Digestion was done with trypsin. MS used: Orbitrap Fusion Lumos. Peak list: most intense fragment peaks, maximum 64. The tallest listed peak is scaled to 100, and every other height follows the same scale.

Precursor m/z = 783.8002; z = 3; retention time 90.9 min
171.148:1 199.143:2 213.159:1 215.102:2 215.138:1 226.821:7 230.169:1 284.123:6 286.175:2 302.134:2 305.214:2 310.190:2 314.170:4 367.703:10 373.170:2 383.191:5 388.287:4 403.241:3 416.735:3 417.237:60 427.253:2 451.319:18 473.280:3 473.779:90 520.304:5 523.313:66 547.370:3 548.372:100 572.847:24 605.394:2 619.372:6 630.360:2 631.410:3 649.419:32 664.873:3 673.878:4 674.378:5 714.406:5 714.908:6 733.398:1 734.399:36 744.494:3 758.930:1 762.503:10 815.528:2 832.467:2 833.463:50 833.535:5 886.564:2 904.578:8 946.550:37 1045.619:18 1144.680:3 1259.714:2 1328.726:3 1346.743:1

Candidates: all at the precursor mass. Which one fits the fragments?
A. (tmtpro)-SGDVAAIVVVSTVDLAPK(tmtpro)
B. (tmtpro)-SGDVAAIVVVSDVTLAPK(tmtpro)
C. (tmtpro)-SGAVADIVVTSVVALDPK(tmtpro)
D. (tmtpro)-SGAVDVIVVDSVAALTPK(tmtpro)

Answer: D, (tmtpro)-SGAVDVIVVDSVAALTPK(tmtpro). Matched fragment ions of the b and y series: 3 for A, 4 for B, 4 for C and 15 for D.

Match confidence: 0.99
Peak assignments: 451.32 y1, 548.37 y2, 649.42 y3, 762.50 y4, 833.54 y5, 904.58 y6, 520.30 b3, 619.37 b4, 734.40 b5, 833.46 b6, 946.55 b7, 1045.62 b8, 1144.68 b9, 1259.71 b10, 1346.74 b11, 631.41 y3-H2O, 744.49 y4-H2O, 815.53 y5-H2O, 886.56 y6-H2O, 1328.73 b11-H2O, 171.15 internal VV-CO, 199.14 internal VV, 213.16 internal VI, 215.10 internal VD, 215.14 internal LT, 284.12 internal VDS-H2O, 286.18 internal ALT, 302.13 internal VDS, 314.17 internal VDV, 373.17 internal DSVA, 427.25 internal VDVI, 305.21 cleaved tag